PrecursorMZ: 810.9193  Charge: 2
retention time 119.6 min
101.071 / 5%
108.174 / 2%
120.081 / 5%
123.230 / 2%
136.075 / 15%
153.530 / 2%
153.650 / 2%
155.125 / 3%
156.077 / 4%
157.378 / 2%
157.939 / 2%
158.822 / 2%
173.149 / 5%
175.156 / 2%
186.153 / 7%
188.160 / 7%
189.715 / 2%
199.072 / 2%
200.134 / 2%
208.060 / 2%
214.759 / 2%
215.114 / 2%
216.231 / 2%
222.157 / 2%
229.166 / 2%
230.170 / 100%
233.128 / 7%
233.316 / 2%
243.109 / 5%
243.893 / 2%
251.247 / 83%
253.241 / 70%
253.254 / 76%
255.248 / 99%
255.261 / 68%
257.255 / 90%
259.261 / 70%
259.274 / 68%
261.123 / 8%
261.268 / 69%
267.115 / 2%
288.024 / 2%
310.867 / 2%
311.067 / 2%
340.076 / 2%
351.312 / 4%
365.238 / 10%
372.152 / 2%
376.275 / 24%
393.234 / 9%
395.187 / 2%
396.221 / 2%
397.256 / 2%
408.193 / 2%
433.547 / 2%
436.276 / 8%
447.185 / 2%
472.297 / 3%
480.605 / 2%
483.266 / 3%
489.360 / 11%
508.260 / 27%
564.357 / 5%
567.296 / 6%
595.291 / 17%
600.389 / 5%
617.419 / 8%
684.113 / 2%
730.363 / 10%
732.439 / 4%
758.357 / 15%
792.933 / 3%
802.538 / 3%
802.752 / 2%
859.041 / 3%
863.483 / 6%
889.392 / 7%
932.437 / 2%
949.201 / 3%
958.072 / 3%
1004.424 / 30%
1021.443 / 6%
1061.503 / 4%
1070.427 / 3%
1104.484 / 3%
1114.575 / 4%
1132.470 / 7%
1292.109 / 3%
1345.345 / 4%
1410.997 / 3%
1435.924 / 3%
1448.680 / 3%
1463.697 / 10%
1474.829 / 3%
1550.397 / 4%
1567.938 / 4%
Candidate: (+229.16)-YN(+0.98)SYMDQLK(+229.16) (very strong, 99%)
PTMs: a TMT 6/10/11-plex tag on the N-terminus, deamidation on N2 and a TMT 6/10/11-plex tag on K9; Molecular formula: C67[13C]8H115N13[15N]2O22S; Calculated mass: 1619.8271 Da; Precursor error: -1.9 ppm
Fragment matches:
- 376.275: y1 +K(+229.16)
- 489.360: y2 +L
- 617.419: y3 +Q
- 732.439: y4 +D
- 863.483: y5 +M
- 393.234: b1 +(+229.16)-Y
- 508.260: b2 +N(+0.98)
- 595.291: b3 +S
- 758.357: b4 +Y
- 889.392: b5 +M
- 1004.424: b6 +D
- 1132.470: b7 +Q
- 600.389: y3-NH3
- 365.238: a1
- 567.296: a3
- 730.363: a4
- 1104.484: a7
- 101.071: immonium Q
- 136.075: immonium Y
- 230.170: tag ion

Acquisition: Derived from Mytilus galloprovincialis. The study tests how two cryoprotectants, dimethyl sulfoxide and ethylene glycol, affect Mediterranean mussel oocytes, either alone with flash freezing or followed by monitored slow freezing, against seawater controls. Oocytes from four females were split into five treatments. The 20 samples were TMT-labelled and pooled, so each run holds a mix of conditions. Recorded for this sample: material: oocytes; multiplexed conditions: seawater control, DMSO 1.5 M, ethylene glycol 1.5 M, each cryoprotectant with flash freezing or monitored slow freezing; fraction: 3. Proteolysis: trypsin. Instrument = LTQ Orbitrap Elite.